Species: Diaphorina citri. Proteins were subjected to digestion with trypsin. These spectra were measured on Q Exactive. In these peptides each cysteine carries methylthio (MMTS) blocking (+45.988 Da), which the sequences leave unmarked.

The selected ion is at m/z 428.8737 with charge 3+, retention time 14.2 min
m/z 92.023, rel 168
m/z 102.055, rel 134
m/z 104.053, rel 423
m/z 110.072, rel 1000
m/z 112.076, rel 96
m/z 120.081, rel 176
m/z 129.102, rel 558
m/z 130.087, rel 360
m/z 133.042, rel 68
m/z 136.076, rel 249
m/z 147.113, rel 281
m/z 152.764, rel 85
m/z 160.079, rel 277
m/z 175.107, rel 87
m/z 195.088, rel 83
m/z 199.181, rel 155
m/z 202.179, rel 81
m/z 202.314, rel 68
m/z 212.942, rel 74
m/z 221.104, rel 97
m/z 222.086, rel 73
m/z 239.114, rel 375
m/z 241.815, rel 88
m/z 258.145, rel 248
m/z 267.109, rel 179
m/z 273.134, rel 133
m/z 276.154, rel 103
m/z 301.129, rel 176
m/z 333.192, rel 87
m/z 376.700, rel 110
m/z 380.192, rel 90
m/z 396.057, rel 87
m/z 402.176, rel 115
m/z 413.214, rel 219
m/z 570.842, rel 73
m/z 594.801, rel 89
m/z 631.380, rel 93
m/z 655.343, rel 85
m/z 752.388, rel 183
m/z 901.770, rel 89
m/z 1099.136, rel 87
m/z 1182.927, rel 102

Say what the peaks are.
110.072 (imm(H)); 129.102 (y1-H2O); 104.053 (imm(M)); 239.114 (internal TH); 130.087 (y1-NH3); 147.113 (y1); 136.076 (imm(Y)); 258.145 (y2-H2O); 413.214 (y3); 752.388 (y6); 267.109 (b4(2+)); 301.129 (internal HY); 102.055 (imm(E)); 273.134 (internal HY-CO); 402.176 (internal THY); 376.700 (y6(2+)); 276.154 (y2); 221.104 (internal TH-H2O); 380.192 (internal EIH); 655.343 (y5)

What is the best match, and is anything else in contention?
MTHYPEIHEK
Conf.: 99%

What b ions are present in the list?
b4.

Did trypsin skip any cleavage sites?
No missed cleavages.

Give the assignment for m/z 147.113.
m/z 147.113 is identified as y1, representing the last residue (K), charge 1+.